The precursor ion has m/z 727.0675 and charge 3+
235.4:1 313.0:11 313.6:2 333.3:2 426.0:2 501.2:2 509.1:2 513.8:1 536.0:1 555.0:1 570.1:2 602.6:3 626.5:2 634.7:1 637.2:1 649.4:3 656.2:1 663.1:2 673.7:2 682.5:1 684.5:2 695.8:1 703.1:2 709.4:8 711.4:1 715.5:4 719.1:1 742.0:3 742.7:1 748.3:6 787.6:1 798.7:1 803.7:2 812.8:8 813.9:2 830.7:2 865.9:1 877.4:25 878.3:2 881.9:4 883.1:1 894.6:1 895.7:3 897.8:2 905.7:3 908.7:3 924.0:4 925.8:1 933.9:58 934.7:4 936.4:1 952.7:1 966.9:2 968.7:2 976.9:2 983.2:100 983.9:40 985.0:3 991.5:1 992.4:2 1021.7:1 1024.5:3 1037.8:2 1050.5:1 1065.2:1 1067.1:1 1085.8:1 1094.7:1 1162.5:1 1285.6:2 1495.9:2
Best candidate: NVVIEEPLEALFIQNSHVK
Reliability: high
Lower-ranked matches: none
PTMs: none | Theoretical neutral mass: 2178.1685 Da | Precursor mass error: +5.6 ppm | Matched intensity: 56% | Backbone bonds with an ion: 4 of 18 | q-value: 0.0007 | Protein's organism: Trichococcus patagoniensis | Neutral mass: 2178.181 Da | Order not shown by the fragments: N1-V2, I4-E5, P7-K19
Assignments: y17²⁺ = 983.2; y16²⁺ = 933.9; y15²⁺ or b8-NH3 = 877.4; b3 = 313.0; y14²⁺ = 812.8; y13²⁺ = 748.3

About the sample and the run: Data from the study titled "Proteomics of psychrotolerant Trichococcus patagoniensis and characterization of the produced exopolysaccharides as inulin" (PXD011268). In terms of species, the sample is from Trichococcus patagoniensis. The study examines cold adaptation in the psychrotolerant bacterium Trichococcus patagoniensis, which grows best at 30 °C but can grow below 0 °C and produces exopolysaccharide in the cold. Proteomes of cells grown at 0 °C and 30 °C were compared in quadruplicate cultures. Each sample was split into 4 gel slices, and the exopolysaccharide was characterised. Sample conditions: strain: DSM 18806T; material: cells; treatment: growth at 30 °C; extract: French press lysate, in-gel tryptic digest; fraction: gel slice b. Peptides were generated by digestion with trypsin. Data were collected with CID fragmentation on LTQ Orbitrap. Fragment masses are of low resolution, good to about 0.5 m/z.